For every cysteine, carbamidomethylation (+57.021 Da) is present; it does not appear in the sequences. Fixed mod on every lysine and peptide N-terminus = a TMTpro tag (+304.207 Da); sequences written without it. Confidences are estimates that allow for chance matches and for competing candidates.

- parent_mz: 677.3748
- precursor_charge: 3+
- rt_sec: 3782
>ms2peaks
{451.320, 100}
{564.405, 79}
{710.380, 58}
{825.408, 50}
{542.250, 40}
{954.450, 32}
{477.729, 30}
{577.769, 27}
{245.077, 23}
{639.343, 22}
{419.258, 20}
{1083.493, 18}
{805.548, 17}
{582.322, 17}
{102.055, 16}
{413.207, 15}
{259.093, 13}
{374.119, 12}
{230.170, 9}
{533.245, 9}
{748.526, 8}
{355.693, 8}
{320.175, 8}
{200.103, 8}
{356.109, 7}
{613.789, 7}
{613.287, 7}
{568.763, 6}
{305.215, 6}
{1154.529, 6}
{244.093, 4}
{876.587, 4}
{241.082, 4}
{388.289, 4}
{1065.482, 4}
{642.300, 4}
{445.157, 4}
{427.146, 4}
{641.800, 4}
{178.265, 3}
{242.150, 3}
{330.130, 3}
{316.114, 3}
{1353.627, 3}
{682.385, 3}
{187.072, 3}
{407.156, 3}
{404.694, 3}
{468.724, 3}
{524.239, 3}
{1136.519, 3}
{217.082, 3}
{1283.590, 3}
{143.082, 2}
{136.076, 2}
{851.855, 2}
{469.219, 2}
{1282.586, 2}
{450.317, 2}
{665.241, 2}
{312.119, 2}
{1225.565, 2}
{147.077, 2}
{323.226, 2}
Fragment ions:
- 451.320: y1
- 564.405: y2
- 748.526: y4
- 805.548: y5
- 876.587: y6
- 419.258: b1
- 582.322: b2
- 639.343: b3
- 710.380: b4
- 825.408: b5
- 954.450: b6
- 1083.493: b7
- 1154.529: b8
- 1225.565: b9
- 1282.586: b10
- 1353.627: b11
- 1065.482: b7-H2O
- 1136.519: b8-H2O
- 682.385: a4
- 143.082: int. AA
- 187.072: int. AD
- 200.103: int. AAG
- 217.082: int. DE-CO
- 241.082: int. EE-H2O
- 242.150: int. GAL
- 244.093: int. GAD
- 245.077: int. DE
- 259.093: int. EE
- 312.119: int. EEA-H2O
- 316.114: int. ADE
- 330.130: int. EEA
- 356.109: int. DEE-H2O
- 374.119: int. DEE
- 407.156: int. YGAD
- 445.157: int. ADEE
- 102.055: E immonium
- 136.076: Y immonium
- 305.215: cleaved tag
- 1283.590: b10 isotope
Leading candidate: NYGADEEAAGALLK (prob. 0.99)
PTMs: only the fixed ones; Molecular formula: C77[13C]14H146N18[15N]4O29; Explained intensity: 73%; Cleavages seen: 13 of 13; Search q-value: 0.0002; Source protein: Spectrin alpha chain, erythrocytic 1 (Spta1, P08032); Residues: 924-937; Protein's organism: Mus musculus; Stretches of unproven order: none

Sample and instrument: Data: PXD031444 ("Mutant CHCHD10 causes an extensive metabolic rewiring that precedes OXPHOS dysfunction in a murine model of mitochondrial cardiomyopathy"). The sample is from Mus musculus. Sample conditions: material: heart. Peptides were generated by digestion with trypsin. Instrument: Orbitrap Fusion Lumos, HCD.